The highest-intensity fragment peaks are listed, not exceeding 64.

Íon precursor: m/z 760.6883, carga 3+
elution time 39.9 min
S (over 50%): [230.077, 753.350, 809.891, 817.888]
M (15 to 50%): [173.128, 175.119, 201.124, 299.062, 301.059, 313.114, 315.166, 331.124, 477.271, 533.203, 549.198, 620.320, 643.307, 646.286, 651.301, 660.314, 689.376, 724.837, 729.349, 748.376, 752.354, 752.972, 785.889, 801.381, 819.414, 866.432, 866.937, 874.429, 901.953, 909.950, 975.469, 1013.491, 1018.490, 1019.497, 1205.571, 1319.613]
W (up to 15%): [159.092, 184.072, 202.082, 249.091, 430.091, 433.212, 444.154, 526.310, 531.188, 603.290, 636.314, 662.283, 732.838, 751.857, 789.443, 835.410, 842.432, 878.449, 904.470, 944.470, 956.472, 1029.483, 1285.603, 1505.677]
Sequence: NDTM(ox)AIIGYGSQGHAQSLNMR 0.99
Mods: oxidation on M4; Chemical formula: C93H150N30O33S2; Monoisotopic mass: 2279.0423 Da; Precursor error: +0.3 ppm; Backbone bonds with an ion: 14 of 20; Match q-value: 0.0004; Observed mass: 2279.043 Da
Peak labels:
175.119 → y1
620.320 → y5
748.376 → y6
819.414 → y7
956.472 → y8
1013.491 → y9
1285.603 → y12
643.307 → y12^2
724.837 → y13^2
753.350 → y14^2
809.891 → y15^2
866.432 → y16^2
901.953 → y17^2
975.469 → y18^2
230.077 → b2
331.124 → b3
549.198 → b5
662.283 → b6
603.290 → y5-17
801.381 → y15-17^2
313.114 → b3-18
531.188 → b5-18
202.082 → a2
173.128 → int(SL-28)
201.124 → int(SL)
249.091 → int(TM(ox))
315.166 → int(SLN)
433.212 → int(TM(ox)AI)
866.937 → y16^2 13C

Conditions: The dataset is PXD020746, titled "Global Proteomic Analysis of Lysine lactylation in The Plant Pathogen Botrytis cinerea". Conditions of this sample: organism: Botrytis cinerea; strain: B05.10; material: mycelium; genotype: wild type; medium: YEPD; extract: anti-lactyllysine enriched tryptic peptides. Digestion enzyme: trypsin. Fragmentation by HCD; spectra measured on Q Exactive HF.